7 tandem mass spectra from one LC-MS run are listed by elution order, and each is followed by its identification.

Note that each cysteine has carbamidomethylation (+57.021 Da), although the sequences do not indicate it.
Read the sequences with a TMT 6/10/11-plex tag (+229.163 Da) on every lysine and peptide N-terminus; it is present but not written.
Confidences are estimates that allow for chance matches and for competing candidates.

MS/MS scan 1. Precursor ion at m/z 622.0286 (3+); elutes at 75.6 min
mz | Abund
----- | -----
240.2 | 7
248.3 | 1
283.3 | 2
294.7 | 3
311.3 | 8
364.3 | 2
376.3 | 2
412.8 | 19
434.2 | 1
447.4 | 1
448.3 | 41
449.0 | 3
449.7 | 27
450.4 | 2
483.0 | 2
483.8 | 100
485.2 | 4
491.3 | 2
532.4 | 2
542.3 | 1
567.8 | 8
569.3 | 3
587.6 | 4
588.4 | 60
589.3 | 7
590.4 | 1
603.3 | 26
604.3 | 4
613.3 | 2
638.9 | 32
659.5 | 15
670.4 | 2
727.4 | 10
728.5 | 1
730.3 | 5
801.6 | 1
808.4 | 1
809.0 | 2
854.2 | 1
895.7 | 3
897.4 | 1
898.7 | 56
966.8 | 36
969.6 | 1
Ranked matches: {"VAAAAGGPAAPAAAPDK": "99%"}
Measured neutral mass: 1863.064 Da
Order not shown by the fragments: V1-A5, P15-K17
Matched peaks: 483.8 b10²⁺ | 588.4 y3 | 898.7 y7 | 448.3 b9²⁺ | 966.8 b10 | 638.9 b14²⁺ | 449.7 y7²⁺ | 603.3 b13²⁺ | 412.8 b8²⁺ | 659.5 y4 | 727.4 b7 | 567.8 b12²⁺ | 589.3 y3 13C | 730.3 y5 | 485.2 y8²⁺ | 294.7 y3²⁺ | 569.3 y10²⁺ | 895.7 b9 | 613.3 b5 | 532.4 b11²⁺ | 728.5 b7 13C | 969.6 y8

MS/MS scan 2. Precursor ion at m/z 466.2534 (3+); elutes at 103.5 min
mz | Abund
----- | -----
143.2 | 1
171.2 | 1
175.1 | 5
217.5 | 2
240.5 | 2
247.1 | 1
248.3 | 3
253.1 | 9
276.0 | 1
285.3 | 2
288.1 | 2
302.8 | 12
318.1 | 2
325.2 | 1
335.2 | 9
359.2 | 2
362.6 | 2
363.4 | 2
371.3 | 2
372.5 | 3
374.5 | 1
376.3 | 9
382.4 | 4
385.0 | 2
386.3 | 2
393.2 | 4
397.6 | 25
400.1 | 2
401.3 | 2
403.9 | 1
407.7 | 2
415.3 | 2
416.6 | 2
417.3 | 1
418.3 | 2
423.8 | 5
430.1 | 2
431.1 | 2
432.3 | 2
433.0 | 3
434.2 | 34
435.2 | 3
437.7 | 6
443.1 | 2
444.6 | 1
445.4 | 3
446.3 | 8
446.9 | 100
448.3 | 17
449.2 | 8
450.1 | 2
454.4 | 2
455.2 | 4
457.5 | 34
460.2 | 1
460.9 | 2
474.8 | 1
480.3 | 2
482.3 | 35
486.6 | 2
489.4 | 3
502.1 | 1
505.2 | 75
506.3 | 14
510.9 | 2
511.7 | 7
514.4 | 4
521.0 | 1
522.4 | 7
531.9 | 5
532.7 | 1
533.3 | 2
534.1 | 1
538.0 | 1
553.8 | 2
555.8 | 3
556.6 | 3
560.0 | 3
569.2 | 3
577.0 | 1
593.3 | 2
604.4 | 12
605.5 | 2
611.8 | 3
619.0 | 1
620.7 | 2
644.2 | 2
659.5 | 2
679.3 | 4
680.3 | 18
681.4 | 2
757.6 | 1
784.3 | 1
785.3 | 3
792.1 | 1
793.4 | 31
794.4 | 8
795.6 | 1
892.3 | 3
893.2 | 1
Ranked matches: {"TFSDLVAVCR": "99%"}
Measured neutral mass: 1395.738 Da
Order not shown by the fragments: T1-S3
Matched peaks: 446.9 b6²⁺ | 505.2 y4 | 482.3 b7²⁺ | 434.2 y3 | 793.4 b5 | 397.6 b5²⁺ | 680.3 b4 | 506.3 y4 13C | 302.8 y5²⁺ | 604.4 y5 | 253.1 y4²⁺ | 335.2 y2 | 794.4 b5 13C | 531.9 b8²⁺ | 175.1 y1 | 435.2 y3 13C | 611.8 b9²⁺ | 605.5 y5 13C | 681.4 b4 13C | 416.6 y7²⁺

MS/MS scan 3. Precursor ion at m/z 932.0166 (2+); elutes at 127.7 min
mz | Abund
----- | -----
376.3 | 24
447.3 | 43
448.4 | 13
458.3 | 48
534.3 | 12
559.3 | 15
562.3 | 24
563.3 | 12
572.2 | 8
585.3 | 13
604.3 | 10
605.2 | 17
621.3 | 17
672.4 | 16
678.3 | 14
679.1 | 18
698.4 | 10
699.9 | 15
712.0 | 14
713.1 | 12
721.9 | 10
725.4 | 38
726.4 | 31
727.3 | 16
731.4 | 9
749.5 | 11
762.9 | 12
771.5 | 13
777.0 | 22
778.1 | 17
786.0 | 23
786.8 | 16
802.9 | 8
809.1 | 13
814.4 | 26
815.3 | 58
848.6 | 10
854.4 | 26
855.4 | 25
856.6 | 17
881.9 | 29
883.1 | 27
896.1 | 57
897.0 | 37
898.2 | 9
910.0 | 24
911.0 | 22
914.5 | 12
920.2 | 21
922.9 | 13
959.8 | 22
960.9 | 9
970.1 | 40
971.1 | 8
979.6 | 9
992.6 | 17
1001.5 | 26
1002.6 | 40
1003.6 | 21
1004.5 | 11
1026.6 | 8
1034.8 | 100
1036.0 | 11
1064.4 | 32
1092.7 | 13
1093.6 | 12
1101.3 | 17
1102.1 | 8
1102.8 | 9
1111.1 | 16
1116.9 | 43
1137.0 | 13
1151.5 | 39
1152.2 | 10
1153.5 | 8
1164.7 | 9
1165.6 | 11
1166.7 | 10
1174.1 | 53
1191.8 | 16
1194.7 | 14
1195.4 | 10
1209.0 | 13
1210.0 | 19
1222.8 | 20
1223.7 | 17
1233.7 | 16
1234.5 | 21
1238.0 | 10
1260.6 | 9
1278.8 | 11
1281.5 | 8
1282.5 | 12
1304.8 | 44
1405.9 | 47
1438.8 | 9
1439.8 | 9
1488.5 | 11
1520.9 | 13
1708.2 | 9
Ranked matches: {"LDTPCYLVSPITVR": "90%"}
Measured neutral mass: 1862.019 Da
Order not shown by the fragments: P4-Y6, P10-R14
Matched peaks: 458.3 b2 | 1405.9 y12 | 1304.8 y11 | 672.4 y6 | 1191.8 b8 | 559.3 b3 | 1092.7 b7 | 585.3 y5 | 771.5 y7 | 1520.9 y13 | 1278.8 b9 | 979.6 b6

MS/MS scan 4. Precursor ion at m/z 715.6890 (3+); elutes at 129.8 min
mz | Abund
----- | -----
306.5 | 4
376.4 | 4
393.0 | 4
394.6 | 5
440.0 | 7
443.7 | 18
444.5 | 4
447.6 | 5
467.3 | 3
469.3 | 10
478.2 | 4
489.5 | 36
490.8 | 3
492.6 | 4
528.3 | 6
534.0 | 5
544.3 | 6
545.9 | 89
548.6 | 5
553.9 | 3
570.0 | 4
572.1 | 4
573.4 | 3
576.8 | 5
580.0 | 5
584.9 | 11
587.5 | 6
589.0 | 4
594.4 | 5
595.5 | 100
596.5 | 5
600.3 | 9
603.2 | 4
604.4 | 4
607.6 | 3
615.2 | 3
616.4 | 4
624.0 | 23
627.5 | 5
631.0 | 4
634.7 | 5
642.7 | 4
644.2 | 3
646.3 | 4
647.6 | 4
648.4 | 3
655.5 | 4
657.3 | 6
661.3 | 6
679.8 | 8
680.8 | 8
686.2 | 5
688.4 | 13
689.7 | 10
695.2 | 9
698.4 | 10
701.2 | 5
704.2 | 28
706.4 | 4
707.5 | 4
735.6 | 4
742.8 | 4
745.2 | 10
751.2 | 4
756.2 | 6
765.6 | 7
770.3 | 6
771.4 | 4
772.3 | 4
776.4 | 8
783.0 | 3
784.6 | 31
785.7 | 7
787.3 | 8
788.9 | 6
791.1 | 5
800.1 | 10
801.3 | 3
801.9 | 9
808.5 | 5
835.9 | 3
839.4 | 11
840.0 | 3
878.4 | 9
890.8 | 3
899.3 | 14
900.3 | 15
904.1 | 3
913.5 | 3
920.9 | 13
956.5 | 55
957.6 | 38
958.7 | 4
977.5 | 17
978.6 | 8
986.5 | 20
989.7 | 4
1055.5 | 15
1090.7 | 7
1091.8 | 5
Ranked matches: {"TMGAAGCVLVGDPAFYMR": "99%"}
Measured neutral mass: 2144.045 Da
Order not shown by the fragments: T1-C7, P13-A14, M17-R18
Matched peaks: 595.5 b10²⁺ | 545.9 b9²⁺ | 956.5 y8 | 957.6 y8 13C | 489.5 b8²⁺ | 784.6 y6 | 624.0 b11²⁺ | 977.5 b8 | 1055.5 y9 | 899.3 y7 or y17-H2O²⁺ | 920.9 b16²⁺ | 584.9 y10²⁺ | 839.4 b15²⁺ | 469.3 y3 | 878.4 b7 | 978.6 b8 13C | 1090.7 b9 | 785.7 y6 13C | 1091.8 b9 13C | 616.4 y4

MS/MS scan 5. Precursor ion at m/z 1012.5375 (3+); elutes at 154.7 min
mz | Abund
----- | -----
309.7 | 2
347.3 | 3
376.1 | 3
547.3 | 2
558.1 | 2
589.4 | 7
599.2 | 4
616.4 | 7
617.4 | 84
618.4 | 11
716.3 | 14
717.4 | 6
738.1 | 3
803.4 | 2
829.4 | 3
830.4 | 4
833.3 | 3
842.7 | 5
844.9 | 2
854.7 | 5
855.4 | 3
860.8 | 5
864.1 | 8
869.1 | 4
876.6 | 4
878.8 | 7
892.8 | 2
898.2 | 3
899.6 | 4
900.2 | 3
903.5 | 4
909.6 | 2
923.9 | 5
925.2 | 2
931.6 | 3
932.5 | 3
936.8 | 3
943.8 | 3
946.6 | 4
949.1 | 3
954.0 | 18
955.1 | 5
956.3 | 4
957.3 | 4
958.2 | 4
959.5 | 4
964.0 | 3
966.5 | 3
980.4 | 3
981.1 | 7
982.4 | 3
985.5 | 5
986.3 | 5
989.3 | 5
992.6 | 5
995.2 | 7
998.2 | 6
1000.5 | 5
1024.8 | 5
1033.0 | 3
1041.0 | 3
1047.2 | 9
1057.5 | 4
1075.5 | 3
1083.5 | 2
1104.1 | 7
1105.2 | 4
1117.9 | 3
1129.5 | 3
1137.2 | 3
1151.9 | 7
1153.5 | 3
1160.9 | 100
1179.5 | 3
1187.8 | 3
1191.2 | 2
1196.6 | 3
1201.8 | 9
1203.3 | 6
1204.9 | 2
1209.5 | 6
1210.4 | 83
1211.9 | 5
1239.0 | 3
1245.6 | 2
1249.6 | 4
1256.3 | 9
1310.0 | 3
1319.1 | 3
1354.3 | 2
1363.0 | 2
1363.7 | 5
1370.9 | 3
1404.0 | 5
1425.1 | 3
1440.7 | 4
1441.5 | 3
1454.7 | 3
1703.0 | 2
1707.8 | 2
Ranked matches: {"M[Oxidation]LVQAGFQELEESQAWNLVPSGK": "99%"}
Measured neutral mass: 3034.591 Da
Order not shown by the fragments: M1-V3, Q4-F7, Q8-S13, Q14-A15, P20-K23
Matched peaks: 1160.9 b18²⁺ | 617.4 y4 | 1210.4 b19²⁺ | 954.0 b15²⁺ | 716.3 y5 | 618.4 y4 13C | 1047.2 b16²⁺ | 1104.1 b17²⁺ | 589.4 b3 | 992.6 b7 | 1707.8 b13

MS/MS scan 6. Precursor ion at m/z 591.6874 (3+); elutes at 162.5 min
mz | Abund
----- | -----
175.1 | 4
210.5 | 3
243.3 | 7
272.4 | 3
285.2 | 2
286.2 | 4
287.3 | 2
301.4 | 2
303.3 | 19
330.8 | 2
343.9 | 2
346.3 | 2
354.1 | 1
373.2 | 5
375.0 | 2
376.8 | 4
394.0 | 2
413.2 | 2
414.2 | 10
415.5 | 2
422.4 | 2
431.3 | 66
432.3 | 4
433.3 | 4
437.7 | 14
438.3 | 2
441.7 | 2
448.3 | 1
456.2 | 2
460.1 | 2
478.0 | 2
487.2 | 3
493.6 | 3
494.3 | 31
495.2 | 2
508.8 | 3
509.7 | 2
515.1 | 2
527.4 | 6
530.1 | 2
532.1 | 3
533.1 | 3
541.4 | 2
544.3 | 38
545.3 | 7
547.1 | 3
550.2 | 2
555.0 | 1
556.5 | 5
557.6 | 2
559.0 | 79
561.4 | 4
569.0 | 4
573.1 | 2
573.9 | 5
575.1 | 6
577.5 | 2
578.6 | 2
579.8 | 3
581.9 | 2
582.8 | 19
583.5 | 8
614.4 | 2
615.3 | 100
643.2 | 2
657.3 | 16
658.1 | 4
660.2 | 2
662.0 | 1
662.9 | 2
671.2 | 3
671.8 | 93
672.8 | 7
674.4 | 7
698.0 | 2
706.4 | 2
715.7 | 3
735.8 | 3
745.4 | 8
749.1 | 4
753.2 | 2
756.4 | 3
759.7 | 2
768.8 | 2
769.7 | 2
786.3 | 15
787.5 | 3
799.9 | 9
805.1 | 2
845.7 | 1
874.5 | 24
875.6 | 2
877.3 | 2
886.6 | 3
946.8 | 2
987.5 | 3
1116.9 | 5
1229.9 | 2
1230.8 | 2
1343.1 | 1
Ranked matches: {"AFLLAELELLQQR": "99%"}
Measured neutral mass: 1772.040 Da
Order not shown by the fragments: A1-L3
Matched peaks: 615.3 b9²⁺ | 671.8 b10²⁺ | 559.0 b8²⁺ | 431.3 y3 | 544.3 y4 | 494.3 b7²⁺ | 874.5 b6 | 303.3 y2 | 657.3 y5 | 786.3 y6 | 437.7 b6²⁺ | 414.2 y3-NH3 | 799.9 b12²⁺ | 745.4 b5 | 545.3 y4 13C | 674.4 b4 | 527.4 y4-NH3 | 561.4 b3 | 175.1 y1 | 432.3 y3 13C | 286.2 y2-NH3 | 285.2 y2-H2O | 875.6 b6 13C

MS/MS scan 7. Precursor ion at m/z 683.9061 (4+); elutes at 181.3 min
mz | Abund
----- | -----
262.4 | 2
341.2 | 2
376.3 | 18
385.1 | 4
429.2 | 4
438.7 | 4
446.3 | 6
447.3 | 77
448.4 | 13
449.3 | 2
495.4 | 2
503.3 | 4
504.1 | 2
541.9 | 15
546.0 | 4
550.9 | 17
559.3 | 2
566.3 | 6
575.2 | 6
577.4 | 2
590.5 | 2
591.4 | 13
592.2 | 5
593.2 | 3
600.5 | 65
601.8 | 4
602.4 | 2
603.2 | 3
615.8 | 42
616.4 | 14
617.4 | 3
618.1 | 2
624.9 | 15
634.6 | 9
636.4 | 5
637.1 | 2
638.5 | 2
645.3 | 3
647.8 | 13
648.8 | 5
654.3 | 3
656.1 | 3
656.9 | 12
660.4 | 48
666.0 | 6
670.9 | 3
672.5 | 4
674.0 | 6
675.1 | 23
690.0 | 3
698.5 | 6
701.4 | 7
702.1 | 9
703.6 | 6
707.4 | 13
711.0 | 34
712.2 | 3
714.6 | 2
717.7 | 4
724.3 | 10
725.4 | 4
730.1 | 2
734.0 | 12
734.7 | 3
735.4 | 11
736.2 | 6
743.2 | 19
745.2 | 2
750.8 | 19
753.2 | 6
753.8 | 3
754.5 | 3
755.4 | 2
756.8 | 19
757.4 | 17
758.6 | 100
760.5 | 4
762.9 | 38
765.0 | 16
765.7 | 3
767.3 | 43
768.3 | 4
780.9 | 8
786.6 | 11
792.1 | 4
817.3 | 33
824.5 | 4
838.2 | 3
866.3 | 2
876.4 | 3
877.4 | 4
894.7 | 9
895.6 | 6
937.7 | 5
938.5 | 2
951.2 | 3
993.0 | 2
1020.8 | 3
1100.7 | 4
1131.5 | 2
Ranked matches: {"APFAFLGESVATLVPVTVGTVAK": "99%"}
Measured neutral mass: 2731.595 Da
Order not shown by the fragments: A1-A4, F5-V10, P15-V21
Matched peaks: 758.6 b13-H2O²⁺ | 447.3 y2 | 600.5 y10²⁺ | 660.4 b11²⁺ | 767.3 b13²⁺ | 711.0 b12²⁺ | 817.3 b14²⁺ | 743.2 y13²⁺ | 376.3 y1 | 550.9 y9²⁺ | 624.9 b10²⁺ | 616.4 b4 | 707.4 y12²⁺ | 448.4 y2 13C | 734.0 y13-H2O²⁺ | 656.9 y11²⁺ | 735.4 a5 | 786.6 y6-NH3 | 702.1 b12-H2O²⁺ | 1100.7 y9 | 617.4 b4 13C

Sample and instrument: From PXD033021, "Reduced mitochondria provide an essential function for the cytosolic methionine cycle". Sample origin: Paratrimastix pyriformis. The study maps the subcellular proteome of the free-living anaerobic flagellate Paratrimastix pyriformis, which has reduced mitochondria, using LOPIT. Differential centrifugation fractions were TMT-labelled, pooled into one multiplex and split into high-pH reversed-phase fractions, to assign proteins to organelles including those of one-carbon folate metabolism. Sample conditions: material: cells; tmt channels: differential centrifugation subcellular fractions (LOPIT). Cleavage enzyme: trypsin. Spectra were acquired by CID fragmentation; the instrument was Orbitrap Fusion. Fragment tolerance: 0.5 m/z.